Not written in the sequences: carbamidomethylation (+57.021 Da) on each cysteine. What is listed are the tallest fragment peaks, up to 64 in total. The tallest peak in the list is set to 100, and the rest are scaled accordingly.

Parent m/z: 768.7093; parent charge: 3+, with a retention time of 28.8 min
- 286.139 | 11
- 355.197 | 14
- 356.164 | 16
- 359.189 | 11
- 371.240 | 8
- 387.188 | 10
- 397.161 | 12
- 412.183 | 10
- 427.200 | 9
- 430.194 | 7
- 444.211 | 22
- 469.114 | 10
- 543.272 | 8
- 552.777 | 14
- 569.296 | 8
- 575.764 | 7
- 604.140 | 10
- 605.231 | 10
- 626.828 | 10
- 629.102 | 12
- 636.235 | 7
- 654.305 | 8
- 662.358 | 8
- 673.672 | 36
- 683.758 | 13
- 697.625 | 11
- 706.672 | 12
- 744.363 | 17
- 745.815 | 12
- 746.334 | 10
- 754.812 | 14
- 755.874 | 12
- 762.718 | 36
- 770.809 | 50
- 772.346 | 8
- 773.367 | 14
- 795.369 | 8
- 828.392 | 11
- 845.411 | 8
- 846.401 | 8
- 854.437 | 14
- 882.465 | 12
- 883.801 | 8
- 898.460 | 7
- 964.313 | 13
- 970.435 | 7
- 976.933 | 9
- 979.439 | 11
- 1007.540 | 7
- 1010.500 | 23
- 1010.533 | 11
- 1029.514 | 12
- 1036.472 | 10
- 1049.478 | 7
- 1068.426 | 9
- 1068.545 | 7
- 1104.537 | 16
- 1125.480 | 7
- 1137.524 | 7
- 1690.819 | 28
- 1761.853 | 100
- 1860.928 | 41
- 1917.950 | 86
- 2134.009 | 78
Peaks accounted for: 662.358: y(5), 1104.537: y(9), 552.777: y(9)^2, 1690.819: y(15), 1761.853: y(16) +A, 1860.928: y(17) +V, 1917.950: y(18) +G, 673.672: y(19)^3 +T, 2134.009: y(20) +D, 286.139: b(3) +GID, 387.188: b(4) +T, 444.211: b(5) +G, 543.272: b(6) +V, 744.363: b(16)-H2O^2, 762.718: parent-H2O^3
Candidate: GIDTGVADVIGSDHAPHTREEK [90%]
Mods: none; Calculated mass: 2303.1142 Da; Intensity explained: 48%; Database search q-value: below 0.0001; Source protein: Dihydroorotase (CCNA_00392, A0A0H3C5S1); Residues: 293-314

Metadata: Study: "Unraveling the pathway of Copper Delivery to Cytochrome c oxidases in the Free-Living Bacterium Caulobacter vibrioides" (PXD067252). The sample analysed here came from Caulobacter vibrioides NA1000. Sample details: strain: NA1000; material: whole cells. Proteolytic enzyme: trypsin. The instrument used was timsTOF Pro.